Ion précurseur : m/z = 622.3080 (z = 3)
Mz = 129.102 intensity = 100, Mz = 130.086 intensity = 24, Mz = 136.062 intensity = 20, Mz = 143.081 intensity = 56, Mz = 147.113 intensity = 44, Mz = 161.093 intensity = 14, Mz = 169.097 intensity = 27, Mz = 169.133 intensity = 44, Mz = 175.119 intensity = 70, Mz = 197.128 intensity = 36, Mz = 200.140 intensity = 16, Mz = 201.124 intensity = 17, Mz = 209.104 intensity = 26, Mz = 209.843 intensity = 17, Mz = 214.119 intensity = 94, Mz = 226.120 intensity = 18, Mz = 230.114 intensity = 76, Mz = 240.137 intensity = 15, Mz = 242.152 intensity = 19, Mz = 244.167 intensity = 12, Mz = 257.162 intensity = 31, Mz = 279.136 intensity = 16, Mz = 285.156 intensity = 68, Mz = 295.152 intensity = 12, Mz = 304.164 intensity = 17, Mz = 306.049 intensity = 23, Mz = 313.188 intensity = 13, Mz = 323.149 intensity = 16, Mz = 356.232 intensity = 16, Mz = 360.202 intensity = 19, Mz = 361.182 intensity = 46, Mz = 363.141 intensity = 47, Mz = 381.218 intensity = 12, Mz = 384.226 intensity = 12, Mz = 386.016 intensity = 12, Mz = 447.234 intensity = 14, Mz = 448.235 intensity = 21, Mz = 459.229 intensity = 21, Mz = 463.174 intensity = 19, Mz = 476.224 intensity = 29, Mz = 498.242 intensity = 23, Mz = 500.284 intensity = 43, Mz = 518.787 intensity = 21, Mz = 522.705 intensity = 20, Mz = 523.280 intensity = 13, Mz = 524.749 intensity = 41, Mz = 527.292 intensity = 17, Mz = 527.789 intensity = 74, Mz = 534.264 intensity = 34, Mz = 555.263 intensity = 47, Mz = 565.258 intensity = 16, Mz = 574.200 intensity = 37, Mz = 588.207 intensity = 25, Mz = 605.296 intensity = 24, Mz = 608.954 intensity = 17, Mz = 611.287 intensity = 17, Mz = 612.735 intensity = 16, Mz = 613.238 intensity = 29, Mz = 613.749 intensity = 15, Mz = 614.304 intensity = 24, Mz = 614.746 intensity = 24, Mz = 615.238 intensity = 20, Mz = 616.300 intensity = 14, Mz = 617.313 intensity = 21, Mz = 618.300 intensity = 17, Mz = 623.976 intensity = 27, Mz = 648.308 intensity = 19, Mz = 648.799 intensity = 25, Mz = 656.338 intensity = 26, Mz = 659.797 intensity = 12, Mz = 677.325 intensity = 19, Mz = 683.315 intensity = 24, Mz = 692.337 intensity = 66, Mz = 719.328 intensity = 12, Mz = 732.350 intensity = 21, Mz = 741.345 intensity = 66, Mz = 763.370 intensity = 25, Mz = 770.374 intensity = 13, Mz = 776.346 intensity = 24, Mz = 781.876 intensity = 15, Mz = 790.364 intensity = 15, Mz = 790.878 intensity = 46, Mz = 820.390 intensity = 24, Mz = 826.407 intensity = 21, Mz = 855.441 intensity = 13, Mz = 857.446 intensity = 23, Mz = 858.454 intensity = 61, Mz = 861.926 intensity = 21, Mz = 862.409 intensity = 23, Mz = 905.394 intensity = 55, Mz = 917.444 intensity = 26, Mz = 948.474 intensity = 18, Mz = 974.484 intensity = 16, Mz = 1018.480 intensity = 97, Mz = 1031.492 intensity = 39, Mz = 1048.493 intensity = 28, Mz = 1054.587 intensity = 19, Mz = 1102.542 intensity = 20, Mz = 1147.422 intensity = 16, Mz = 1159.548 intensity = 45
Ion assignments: 175.119 is y1 +R, 360.202 is y4 +GGA, 447.234 is y5 +S, 534.264 is y6 +S, 692.337 is y8 +AS, 820.390 is y10 +GA, 917.444 is y11 +P, 459.229 is y11²⁺, 974.484 is y12 +G, 1031.492 is y13 +G, 1159.548 is y15 +GA, 648.799 is y16²⁺ +H, 677.325 is y17²⁺ +G, 741.345 is y19²⁺ +GA, 790.878 is y20²⁺ +V, 826.407 is y21²⁺ +A, 861.926 is y22²⁺ +A, 143.081 is b2 +AA, 214.119 is b3 +A, 285.156 is b4 +A, 384.226 is b5 +V, 763.370 is b10, 948.474 is b13 +AGG, 1102.542 is b15 +PG, 781.876 is b21²⁺, 732.350 is y19-H2O²⁺, 257.162 is a4, 356.232 is a5, 616.300 is parent-H2O³⁺, 226.120 is int. PGA, 230.114 is int. AAS, 242.152 is int. AAV, 313.188 is int. AAAV, 323.149 is int. GAGH
Sequences that fit:
1. AAAAVGAGHGAGGPGAASSSGGAR (confident)
Formula: C74H121N29O28
Matched intensity: 38%
Cleavages seen: 19 of 23
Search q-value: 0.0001
From protein: Solute carrier family 35 member E1 (SLC35E1, Q96K37)
Measured neutral mass: 1863.902 Da

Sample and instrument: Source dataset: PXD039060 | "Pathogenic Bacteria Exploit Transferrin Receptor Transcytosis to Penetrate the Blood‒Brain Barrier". Biological source: Homo sapiens. The study asks how meningitis-causing bacteria (NMEC, GBS and SPN) cross the blood-brain barrier, testing whether bacteria-containing vesicles fuse with transferrin receptor vesicles to allow transcytosis in human brain microvascular endothelial cells. Bacteria-containing vesicles were isolated magnetically from infected cells for proteomic analysis. Sample details: strain: HBMEC (human brain microvascular endothelial cells). The peptides come from proteins digested with trypsin. Fragmentation by HCD; spectra measured on Q Exactive HF.